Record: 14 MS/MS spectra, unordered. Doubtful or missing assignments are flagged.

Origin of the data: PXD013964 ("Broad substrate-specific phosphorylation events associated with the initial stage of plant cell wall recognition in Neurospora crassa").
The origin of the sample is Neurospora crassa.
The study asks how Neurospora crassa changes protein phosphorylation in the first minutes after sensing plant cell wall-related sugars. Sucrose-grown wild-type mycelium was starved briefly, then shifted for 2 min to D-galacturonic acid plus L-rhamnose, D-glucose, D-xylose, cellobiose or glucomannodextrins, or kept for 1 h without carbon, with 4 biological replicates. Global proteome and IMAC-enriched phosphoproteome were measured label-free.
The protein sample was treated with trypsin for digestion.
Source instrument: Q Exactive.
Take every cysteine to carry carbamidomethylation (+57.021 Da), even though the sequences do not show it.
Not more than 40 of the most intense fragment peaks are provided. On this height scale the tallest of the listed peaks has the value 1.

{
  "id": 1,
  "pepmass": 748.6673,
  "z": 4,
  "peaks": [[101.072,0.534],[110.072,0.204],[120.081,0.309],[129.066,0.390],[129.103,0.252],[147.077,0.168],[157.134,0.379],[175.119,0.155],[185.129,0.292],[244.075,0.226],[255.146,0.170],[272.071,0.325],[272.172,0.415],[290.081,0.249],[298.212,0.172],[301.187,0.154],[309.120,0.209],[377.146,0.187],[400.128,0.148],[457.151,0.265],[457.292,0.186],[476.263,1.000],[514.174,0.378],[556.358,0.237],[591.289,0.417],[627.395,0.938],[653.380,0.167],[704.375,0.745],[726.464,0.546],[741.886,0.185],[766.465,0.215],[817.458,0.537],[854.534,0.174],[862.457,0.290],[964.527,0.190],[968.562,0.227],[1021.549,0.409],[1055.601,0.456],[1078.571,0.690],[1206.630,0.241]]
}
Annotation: 101.072 (immonium Q); 110.072 (immonium H); 120.081 (immonium F); 129.103 (y1-H2O); 157.134 (a2); 185.129 (b2); 298.212 (b3); 301.187 (y3); 457.292 (y4); 556.358 (y5); 627.395 (y6); 653.380 (b6); 726.464 (y7); 741.886 (b14^2); 766.465 (b7); 854.534 (y8); 862.457 (b16^2); 968.562 (y9); 1055.601 (y10)
Candidates:
1. ALLAHFLGKEEADSLQIVSNQVAVRPGK with an M+1 precursor | confident, 99%

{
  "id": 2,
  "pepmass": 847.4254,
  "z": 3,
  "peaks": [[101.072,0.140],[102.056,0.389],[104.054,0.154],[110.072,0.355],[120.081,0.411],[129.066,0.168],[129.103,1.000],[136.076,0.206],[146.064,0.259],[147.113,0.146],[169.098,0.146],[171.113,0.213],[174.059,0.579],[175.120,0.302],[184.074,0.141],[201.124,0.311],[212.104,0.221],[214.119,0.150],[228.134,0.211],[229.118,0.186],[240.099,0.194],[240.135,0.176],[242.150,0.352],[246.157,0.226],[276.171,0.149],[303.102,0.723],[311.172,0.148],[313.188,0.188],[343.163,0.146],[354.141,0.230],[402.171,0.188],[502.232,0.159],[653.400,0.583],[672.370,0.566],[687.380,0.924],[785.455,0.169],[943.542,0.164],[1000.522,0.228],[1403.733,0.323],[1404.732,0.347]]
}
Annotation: 101.072 (immonium Q); 102.056 (a1); 110.072 (immonium H); 175.120 (y1); 240.099 (b2-H2O); 354.141 (b3-H2O); 672.370 (y6); 785.455 (y7)
Candidates:
1. EQNVELLVHSDCTDILPEGTLR with an M+2 precursor | possible, 60%

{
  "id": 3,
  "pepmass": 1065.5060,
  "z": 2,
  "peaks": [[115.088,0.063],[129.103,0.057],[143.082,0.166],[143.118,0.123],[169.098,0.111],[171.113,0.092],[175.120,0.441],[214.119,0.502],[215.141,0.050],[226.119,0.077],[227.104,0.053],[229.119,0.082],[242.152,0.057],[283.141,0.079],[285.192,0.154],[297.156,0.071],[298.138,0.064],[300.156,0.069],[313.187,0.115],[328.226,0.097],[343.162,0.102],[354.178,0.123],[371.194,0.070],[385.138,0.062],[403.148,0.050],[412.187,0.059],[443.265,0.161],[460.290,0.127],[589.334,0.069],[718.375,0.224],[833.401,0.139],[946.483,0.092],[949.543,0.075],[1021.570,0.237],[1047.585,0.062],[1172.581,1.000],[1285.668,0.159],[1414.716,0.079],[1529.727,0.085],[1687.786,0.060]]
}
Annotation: 115.088 (a2); 143.082 (b2); 143.118 (int AV-CO); 171.113 (int AV); 175.120 (y1); 214.119 (b3); 227.104 (int PE); 229.119 (int VE); 242.152 (int AAV); 285.192 (a4); 300.156 (int AVE); 313.187 (b4); 371.194 (int AAVE); 403.148 (int ESAD); 443.265 (y4-NH3); 460.290 (y4); 589.334 (y5); 718.375 (y6); 833.401 (y7); 946.483 (y8); 1172.581 (y10); 1285.668 (y11); 1414.716 (y12); 1529.727 (y13); 1687.786 (y15)
Candidates:
1. AAAVESADELPEIDEESVVR with an M+1 precursor | probable, 90%

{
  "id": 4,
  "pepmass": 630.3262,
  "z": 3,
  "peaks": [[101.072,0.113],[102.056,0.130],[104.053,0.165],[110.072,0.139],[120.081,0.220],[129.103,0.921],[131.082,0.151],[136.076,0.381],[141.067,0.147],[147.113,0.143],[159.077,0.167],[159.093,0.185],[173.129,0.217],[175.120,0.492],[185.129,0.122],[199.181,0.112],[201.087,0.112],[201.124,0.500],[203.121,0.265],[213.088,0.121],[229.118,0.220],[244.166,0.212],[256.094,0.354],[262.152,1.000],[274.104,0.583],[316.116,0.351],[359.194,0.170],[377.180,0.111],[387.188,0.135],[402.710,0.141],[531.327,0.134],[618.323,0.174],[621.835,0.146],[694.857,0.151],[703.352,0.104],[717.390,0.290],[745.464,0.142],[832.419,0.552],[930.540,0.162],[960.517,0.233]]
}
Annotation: 101.072 (immonium Q); 102.056 (immonium E); 131.082 (a2); 141.067 (b2-H2O); 159.077 (b2); 175.120 (y1); 185.129 (int IA); 201.087 (int AE); 201.124 (int DL-CO); 229.118 (int DL); 256.094 (b3-H2O); 262.152 (y2); 274.104 (b3); 316.116 (int AED); 359.194 (a4); 377.180 (y3); 387.188 (b4); 618.323 (y5); 694.857 (y12^2); 717.390 (y6); 832.419 (y7); 960.517 (y8)
Candidates:
1. ASDLIAEDLKDVQIDSR with an M+1 precursor | confident, 99%

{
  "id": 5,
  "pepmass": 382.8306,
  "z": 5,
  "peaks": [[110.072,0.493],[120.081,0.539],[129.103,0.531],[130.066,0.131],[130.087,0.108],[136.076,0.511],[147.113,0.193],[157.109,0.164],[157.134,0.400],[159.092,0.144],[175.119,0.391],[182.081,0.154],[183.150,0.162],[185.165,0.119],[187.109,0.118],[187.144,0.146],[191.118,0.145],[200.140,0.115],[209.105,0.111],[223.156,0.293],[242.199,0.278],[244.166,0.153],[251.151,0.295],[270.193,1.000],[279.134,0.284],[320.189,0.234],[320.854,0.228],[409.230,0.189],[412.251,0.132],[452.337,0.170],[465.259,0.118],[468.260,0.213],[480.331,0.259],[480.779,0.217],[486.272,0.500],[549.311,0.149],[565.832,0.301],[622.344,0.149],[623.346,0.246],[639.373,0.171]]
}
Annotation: 110.072 (immonium H); 157.109 (y1-H2O); 175.119 (y1); 242.199 (a2); 270.193 (b2); 320.189 (y5^2); 320.854 (y8^3); 412.251 (y7^2); 452.337 (a4); 465.259 (int PPNR); 480.331 (b4); 480.779 (y8^2); 565.832 (y10^2); 622.344 (y5-NH3); 623.346 (y11^2); 639.373 (y5)
Candidates:
1. RIPLAIDGLHAIPPNRR with an M+1 precursor | confident, 99%

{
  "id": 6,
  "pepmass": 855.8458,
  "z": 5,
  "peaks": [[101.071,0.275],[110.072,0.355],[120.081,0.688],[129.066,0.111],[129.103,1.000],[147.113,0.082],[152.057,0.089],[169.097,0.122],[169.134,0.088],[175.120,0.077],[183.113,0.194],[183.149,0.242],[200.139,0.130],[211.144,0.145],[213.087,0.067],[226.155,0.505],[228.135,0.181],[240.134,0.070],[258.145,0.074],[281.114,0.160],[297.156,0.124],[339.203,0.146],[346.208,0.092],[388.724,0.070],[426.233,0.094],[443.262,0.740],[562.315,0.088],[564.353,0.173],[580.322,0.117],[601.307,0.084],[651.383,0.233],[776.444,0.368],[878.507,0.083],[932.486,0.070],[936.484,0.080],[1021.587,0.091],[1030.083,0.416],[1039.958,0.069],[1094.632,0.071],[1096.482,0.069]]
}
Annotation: 101.071 (a2); 110.072 (immonium H); 120.081 (immonium F); 129.066 (b2); 129.103 (y1-H2O); 147.113 (y1); 169.097 (int PA); 183.149 (int PL-CO); 200.139 (a3); 211.144 (int PL); 213.087 (int PD); 226.155 (int PK); 228.135 (b3); 258.145 (y2-NH3); 297.156 (int QPA); 339.203 (int PLQ); 346.208 (y3); 388.724 (y7^2); 426.233 (y4-NH3); 443.262 (y4); 564.353 (int PKPLQ); 580.322 (y5); 651.383 (int PKPLQS); 776.444 (y7); 878.507 (b9); 1030.083 (y19^2)
Candidates:
1. GAVPKPLQSPDS[+79.9663]PNGDDLFAKPLGRPPQQPALQPVHPAQK with an M+2 precursor | possible, 40%
2. GAVPKPLQS[+79.9663]PDSPNGDDLFAKPLGRPPQQPALQPVHPAQK with an M+2 precursor | unlikely, 15%
3. GAVPKPLQSPDS[+79.9663]PN[+0.9840]GDDLFAKPLGRPPQQPALQPVHPAQK with an M+1 precursor | unlikely, 10%

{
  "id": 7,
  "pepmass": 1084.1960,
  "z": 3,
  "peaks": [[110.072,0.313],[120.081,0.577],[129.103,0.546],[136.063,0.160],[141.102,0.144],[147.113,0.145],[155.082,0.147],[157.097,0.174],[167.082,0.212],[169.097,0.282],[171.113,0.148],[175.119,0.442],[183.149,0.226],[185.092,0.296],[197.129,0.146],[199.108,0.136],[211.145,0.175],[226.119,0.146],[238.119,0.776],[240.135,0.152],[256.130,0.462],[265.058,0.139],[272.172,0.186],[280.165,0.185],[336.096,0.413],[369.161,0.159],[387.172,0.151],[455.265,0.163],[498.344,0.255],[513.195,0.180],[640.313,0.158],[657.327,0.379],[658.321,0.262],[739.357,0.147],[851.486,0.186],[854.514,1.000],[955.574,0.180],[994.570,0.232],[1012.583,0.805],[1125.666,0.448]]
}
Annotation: 110.072 (immonium H); 120.081 (immonium F); 141.102 (int PA-CO); 155.082 (int PG); 157.097 (a2); 167.082 (b2-H2O); 169.097 (int PA); 171.113 (int IG); 175.119 (y1); 183.149 (int PI-CO); 185.092 (b2); 199.108 (int TP); 211.145 (int PI); 238.119 (b3-H2O); 256.130 (b3); 265.058 (int S[+79.9663]P); 369.161 (b4-H2O); 387.172 (b4); 498.344 (y4); 854.514 (y8); 994.570 (y10-H2O); 1012.583 (y10); 1125.666 (y11)
Candidates:
1. SPAMSSLTPAHS[+79.9663]PGSFSNSTVIGTPTSAPILR with an M+2 precursor | unlikely, 30%
2. SPAMSSLT[+79.9663]PAHSPGSFSNSTVIGTPTSAPILR with an M+2 precursor | unlikely, 30%
3. SPAMSSLTPAHSPGSFSNS[+79.9663]TVIGTPTSAPILR with an M+2 precursor | unlikely, 5%

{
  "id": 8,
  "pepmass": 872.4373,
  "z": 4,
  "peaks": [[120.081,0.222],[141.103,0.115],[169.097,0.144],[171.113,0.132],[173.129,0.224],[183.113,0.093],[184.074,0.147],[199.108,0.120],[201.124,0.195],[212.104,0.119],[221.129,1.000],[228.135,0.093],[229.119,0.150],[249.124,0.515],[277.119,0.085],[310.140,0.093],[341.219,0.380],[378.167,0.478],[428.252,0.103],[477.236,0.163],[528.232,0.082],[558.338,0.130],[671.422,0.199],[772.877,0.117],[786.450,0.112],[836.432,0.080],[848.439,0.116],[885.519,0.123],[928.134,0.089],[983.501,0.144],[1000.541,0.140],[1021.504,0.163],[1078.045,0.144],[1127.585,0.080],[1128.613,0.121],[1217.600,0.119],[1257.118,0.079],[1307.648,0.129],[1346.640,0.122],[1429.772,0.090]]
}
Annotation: 120.081 (immonium F); 141.103 (int PA-CO); 169.097 (int PA); 171.113 (int AV); 201.124 (int EV-CO); 212.104 (int NP); 221.129 (a2); 228.135 (int IN); 229.119 (int EV); 249.124 (b2); 277.119 (int FE); 378.167 (b3); 477.236 (b4); 528.232 (int PATEE); 558.338 (y6); 671.422 (y7); 786.450 (y8); 848.439 (y16^2); 885.519 (y9); 1000.541 (y10); 1021.504 (y19^2); 1078.045 (y20^2); 1127.585 (y21^2); 1429.772 (y14)
Candidates:
1. TFEVINPATEEVICSVHEATEKDVDIAVAAAR with an M+2 precursor | likely, 75%
2. TFEVIN[+0.9840]PATEEVICSVHEATEKDVDIAVAAAR with an M+1 precursor | unlikely, 10%

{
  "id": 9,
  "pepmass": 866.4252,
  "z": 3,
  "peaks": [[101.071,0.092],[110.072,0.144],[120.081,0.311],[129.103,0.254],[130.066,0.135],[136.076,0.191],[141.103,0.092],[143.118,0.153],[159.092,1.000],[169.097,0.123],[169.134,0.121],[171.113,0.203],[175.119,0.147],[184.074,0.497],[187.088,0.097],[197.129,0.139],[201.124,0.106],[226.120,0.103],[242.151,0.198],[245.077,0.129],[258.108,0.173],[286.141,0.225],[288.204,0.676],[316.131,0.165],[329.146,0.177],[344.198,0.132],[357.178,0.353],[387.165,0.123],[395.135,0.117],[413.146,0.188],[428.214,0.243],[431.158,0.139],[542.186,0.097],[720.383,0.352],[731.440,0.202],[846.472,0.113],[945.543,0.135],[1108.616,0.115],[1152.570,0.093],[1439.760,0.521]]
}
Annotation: 120.081 (immonium F); 136.076 (immonium Y); 143.118 (int AV-CO); 159.092 (immonium W); 169.134 (int VP-CO); 171.113 (int AV); 175.119 (y1); 197.129 (int VP); 201.124 (int LS); 242.151 (int AVA); 245.077 (b2); 258.108 (int AAD); 286.141 (int DAV); 288.204 (y2); 316.131 (int WE); 329.146 (int AADA); 357.178 (int ADAV); 387.165 (int WEA); 413.146 (b3-H2O); 431.158 (b3); 542.186 (b4-H2O); 720.383 (y12^2); 731.440 (y6); 846.472 (y7); 945.543 (y8); 1108.616 (y9); 1439.760 (y12)
Candidates:
1. EDWEAADAVAVPSFYVDKLSDLR with an M+1 precursor | probable, 90%

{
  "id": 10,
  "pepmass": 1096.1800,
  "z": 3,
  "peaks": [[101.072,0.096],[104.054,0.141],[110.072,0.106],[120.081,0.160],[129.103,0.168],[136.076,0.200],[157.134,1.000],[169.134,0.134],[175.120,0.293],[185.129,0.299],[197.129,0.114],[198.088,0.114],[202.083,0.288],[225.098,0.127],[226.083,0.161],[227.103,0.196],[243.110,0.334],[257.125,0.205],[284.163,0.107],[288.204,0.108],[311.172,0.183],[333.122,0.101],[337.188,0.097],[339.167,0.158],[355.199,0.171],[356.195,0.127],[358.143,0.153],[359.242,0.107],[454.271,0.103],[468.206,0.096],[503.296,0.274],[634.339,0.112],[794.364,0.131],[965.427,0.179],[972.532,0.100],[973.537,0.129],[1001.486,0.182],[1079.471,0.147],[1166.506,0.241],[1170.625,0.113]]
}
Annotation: 101.072 (a1); 104.054 (immonium M); 120.081 (immonium F); 157.134 (int AL-CO); 175.120 (y1); 185.129 (int AL); 202.083 (int SN); 225.098 (b2-H2O); 226.083 (b2-NH3); 227.103 (int PE); 243.110 (b2); 288.204 (y2); 339.167 (b3-NH3); 356.195 (b3); 358.143 (int PEM); 359.242 (y3); 468.206 (b4-NH3); 503.296 (y5); 634.339 (y6); 794.364 (y7); 965.427 (y9); 1079.471 (y10); 1166.506 (y11); 1170.625 (b10-NH3)
Candidates:
1. QNIESFLNKLPEMFANNQSNGNCMGSALR with an M+2 precursor | possible, 60%
2. QNIESFLNKLPEMFAN[+0.9840]NQSNGNCMGSALR with an M+1 precursor | unlikely, 10%
3. QNIESFLN[+0.9840]KLPEMFANNQSNGNCMGSALR with an M+1 precursor | unlikely, 10%
4. QNIESFLNKLPEMFANN[+0.9840]QSNGNCMGSALR with an M+1 precursor | unlikely, 5%

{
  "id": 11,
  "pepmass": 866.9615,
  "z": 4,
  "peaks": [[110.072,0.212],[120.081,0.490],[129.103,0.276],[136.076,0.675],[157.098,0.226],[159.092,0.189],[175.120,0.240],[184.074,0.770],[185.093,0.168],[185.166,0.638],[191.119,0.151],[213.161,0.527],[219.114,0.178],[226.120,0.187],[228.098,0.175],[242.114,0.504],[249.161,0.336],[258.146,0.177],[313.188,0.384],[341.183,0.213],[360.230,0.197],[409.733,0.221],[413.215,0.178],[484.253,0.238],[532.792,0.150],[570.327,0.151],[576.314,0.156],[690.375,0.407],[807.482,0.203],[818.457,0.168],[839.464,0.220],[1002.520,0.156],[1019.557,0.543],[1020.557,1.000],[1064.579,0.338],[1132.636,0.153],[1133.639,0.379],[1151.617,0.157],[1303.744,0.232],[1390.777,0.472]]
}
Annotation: 110.072 (immonium H); 120.081 (immonium F); 129.103 (y1-H2O); 136.076 (immonium Y); 185.166 (a2); 213.161 (b2); 258.146 (y2-H2O); 360.230 (b3); 413.215 (y3); 484.253 (y4); 532.792 (y9^2); 576.314 (y10^2); 839.464 (y7); 1064.579 (y9); 1151.617 (y10)
Candidates:
1. VIFASCAPPIIYPHIYGIDLASPQELIAHEK with an M+2 precursor | possible, 60%

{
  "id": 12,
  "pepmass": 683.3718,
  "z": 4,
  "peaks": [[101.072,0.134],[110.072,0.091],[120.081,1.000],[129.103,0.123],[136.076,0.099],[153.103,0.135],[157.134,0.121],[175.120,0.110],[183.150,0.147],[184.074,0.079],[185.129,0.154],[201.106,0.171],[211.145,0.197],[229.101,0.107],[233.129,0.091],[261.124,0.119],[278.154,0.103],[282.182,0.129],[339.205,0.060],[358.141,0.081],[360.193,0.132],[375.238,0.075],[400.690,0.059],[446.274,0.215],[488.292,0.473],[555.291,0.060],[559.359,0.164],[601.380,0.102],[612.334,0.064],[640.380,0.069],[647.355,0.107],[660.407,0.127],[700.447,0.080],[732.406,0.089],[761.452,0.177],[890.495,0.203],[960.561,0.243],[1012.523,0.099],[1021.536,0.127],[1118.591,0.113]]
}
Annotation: 110.072 (immonium H); 120.081 (immonium F); 136.076 (immonium Y); 157.134 (int LA-CO); 175.120 (y1); 183.150 (int LP-CO); 185.129 (int LA); 201.106 (int PM-CO); 211.145 (int LP); 229.101 (int PM); 282.182 (int PLA); 375.238 (y3); 400.690 (b7^2); 446.274 (y4); 555.291 (b10^2); 559.359 (y5); 647.355 (b12^2); 660.407 (y6); 732.406 (b14^2); 761.452 (y7); 890.495 (y8); 1012.523 (b9); 1021.536 (y9); 1118.591 (y10)
Candidates:
1. AKENYGHVLPLALGFPMETTIAVTR with an M+2 precursor | confident, 99%

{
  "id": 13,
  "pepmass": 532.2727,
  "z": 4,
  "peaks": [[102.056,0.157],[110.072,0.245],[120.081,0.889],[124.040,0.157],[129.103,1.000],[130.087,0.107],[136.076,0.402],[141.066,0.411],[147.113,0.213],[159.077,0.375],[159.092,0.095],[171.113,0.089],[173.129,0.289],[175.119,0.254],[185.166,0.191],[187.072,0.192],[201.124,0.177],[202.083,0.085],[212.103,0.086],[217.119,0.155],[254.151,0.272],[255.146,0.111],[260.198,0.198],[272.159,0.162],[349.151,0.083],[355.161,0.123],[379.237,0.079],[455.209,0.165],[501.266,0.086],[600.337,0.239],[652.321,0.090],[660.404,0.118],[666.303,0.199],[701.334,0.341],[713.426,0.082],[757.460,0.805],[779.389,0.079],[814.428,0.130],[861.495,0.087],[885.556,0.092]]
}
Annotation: 102.056 (immonium E); 110.072 (immonium H); 120.081 (immonium F); 159.077 (a2); 175.119 (y1); 187.072 (b2); 254.151 (int ASL-H2O); 272.159 (int ASL); 379.237 (y7^2); 660.404 (y6); 757.460 (y7); 885.556 (y8)
Candidates:
1. GEFGPHANDDSIKPTASLIR with an M+1 precursor | probable, 85%

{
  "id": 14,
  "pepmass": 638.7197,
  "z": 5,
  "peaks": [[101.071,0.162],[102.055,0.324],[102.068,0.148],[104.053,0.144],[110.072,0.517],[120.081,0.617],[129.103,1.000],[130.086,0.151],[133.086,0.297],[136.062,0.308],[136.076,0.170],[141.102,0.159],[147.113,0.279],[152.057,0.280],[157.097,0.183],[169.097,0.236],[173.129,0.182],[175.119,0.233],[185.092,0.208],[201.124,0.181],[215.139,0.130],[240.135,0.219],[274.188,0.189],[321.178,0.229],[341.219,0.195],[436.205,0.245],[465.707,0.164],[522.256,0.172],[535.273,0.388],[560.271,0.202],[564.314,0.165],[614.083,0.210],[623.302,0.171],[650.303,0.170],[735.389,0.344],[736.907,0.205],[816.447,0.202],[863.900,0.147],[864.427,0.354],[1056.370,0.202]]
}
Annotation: 102.055 (a1); 104.053 (immonium M); 110.072 (immonium H); 129.103 (y1-H2O); 130.086 (y1-NH3); 136.076 (immonium Y); 147.113 (y1); 240.135 (b2-H2O); 321.178 (y3); 436.205 (y4); 535.273 (y5); 735.389 (y7); 863.900 (b15-H2O^2); 864.427 (y8)
Candidates:
1. EKS[+79.9663]PPGYHDGRPVIMVLSPAIESIVDSSK with an M+1 precursor | possible, 45%
2. EKSPPGYHDGRPVIMVLS[+79.9663]PAIESIVDSSK with an M+1 precursor | unlikely, 10%
3. EKSPPGY[+79.9663]HDGRPVIMVLSPAIESIVDSSK with an M+1 precursor | unlikely, 5%